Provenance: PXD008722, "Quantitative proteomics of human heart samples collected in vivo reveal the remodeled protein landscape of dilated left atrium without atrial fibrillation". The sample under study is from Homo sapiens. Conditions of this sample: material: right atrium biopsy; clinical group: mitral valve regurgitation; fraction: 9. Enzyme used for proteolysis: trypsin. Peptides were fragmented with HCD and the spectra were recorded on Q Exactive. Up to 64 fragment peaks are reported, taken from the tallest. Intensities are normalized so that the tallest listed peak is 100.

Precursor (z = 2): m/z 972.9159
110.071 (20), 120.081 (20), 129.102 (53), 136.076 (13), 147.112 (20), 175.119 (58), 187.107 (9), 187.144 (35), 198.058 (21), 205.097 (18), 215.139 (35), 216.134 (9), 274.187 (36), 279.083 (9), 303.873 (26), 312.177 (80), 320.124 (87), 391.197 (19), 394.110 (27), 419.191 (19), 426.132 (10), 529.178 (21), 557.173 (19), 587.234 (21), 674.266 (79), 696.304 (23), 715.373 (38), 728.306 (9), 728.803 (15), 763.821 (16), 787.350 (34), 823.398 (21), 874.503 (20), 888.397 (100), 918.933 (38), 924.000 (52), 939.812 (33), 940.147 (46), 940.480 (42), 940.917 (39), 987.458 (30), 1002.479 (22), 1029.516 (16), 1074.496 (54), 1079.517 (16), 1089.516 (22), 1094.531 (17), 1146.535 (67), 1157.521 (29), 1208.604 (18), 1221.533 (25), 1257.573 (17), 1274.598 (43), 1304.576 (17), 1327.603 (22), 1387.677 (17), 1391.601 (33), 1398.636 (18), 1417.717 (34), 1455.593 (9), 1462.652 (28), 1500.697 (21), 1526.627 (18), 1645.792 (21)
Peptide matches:
* GFDVASM(ox)M(ox)SVTLSC(cam)DHR - 99%
Mods: oxidation on M7, oxidation on M8 and carbamidomethylation on C14 | Molecular formula: C78H125N23O29S3 | Calculated mass: 1943.8176 Da | Error: -0.2 ppm | Intensity explained: 44% | Protein's organism: Homo sapiens | Precursor neutral mass: 1943.817 Da | Residues the ladder does not order: G1-F2, S6-M7, C14-D15
Annotated peaks: 110.071 [Imm-H], 120.081 [Imm-F], 175.119 [y1+], 205.097 [b2+], 312.177 [y2+], 320.124 [b3+], 391.197 [a4+], 419.191 [b4+], 587.234 [y4+], 674.266 [y5+], 696.304 [y12-CH4SO++], 728.306 [y12++], 728.803 [y12++ isotope], 763.821 [y13++], 787.350 [y6+], 888.397 [y7+], 940.917 [precursor-CH4SO++], 987.458 [y8+], 1074.496 [y9+], 1221.533 [y10+], 1304.576 [y11-CH4SO+], 1391.601 [y12-CH4SO+], 1455.593 [y12+], 1526.627 [y13+]